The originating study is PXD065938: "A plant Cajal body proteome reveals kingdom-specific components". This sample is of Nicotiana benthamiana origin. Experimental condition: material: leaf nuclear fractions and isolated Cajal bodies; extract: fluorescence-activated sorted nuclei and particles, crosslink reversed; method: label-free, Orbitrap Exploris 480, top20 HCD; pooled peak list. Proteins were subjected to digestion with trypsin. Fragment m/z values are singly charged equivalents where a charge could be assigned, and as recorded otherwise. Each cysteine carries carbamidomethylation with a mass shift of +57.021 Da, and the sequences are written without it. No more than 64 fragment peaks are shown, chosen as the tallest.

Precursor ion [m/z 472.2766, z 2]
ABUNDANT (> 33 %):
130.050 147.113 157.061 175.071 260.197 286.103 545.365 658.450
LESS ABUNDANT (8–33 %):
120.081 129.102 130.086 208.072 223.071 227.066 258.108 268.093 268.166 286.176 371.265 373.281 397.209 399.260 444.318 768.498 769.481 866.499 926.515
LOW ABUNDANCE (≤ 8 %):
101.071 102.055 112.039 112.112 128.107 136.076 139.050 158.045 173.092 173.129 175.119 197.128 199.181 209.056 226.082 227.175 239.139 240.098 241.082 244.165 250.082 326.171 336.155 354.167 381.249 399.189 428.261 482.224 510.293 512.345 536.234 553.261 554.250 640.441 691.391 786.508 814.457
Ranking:
1. (ac)-DQLTALIK 90%
Modifications: acetylation on the N-terminus | Chemical formula: C42H74N10O14 | Theoretical neutral mass: 942.5386 Da | Explained intensity: 69% | Backbone bonds with an ion: 7 of 7
Fragment ions:
y_1: 147.113
y_2: 260.197
y_3: 373.281
y_4: 444.318
y_5: 545.365
y_6: 658.450
y_7: 786.508
b_1: 158.045
b_2: 286.103
b_3: 399.189
y_1-18: 129.102
y_1-17: 130.086
y_6-18: 640.441
y_7-18: 768.498
y_7-17: 769.481
b_2-18: 268.093
b_4-18: 482.224
b_5-18: 553.261
b_5-17: 554.250
a_1: 130.050
a_2: 258.108
internal TA: 173.092
internal LI-28: 199.181
internal LI: 227.175
internal LTA-18: 268.166
internal LTA: 286.176
internal LTAL: 399.260
Imm-Q: 101.071